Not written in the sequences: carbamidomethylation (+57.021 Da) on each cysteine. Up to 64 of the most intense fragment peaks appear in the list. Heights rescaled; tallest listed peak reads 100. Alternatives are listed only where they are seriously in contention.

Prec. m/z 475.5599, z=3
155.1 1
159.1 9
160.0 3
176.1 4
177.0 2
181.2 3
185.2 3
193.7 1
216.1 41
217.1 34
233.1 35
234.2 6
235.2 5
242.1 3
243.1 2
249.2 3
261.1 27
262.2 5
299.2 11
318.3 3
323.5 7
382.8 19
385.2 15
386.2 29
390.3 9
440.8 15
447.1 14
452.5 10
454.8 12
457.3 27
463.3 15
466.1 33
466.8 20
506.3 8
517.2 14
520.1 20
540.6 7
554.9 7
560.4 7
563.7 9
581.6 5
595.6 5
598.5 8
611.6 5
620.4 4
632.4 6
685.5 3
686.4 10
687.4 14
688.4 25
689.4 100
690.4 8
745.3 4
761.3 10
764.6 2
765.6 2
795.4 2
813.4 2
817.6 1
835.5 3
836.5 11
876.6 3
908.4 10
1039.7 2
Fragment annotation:
| m/z | ion |
|---|---|
| 185.2 | y1 |
| 233.1 | a2 |
| 242.1 | y2 |
| 249.2 | b4^2+ |
| 261.1 | b2 |
| 299.2 | y3 |
| 386.2 | y4 |
| 454.8 | b7^2+ |
| 517.2 | y5 |
| 520.1 | b8^2+ |
| 554.9 | b9-H2O^2+ |
| 563.7 | b9^2+ |
| 761.3 | b6 |
| 908.4 | b7 |
Candidates, best first: {"YPHVTYFMSGGR[+10.0083]": 0.99}
Modified residues: a heavy SILAC label on R12
Error: -0.2 ppm
Matched intensity: 26%
Bond coverage: 8 of 11
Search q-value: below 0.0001
Source protein: 2,3-bisphosphoglycerate-independent phosphoglycerate mutase (gpmI, P64269)
Protein positions: 331-342
Species: Staphylococcus aureus
Observed mass: 1423.658 Da

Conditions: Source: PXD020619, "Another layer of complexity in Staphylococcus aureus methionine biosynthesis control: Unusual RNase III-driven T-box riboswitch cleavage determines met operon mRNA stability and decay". Sample: Staphylococcus aureus subsp. aureus str. Newman. Sample details: strain: Newman; material: cells; medium: chemically defined medium without methionine; treatment: methionine addition after methionine deprivation; dose: 10 mM methionine. The digesting enzyme was trypsin. Fragment masses are of low resolution, good to about 0.5 m/z.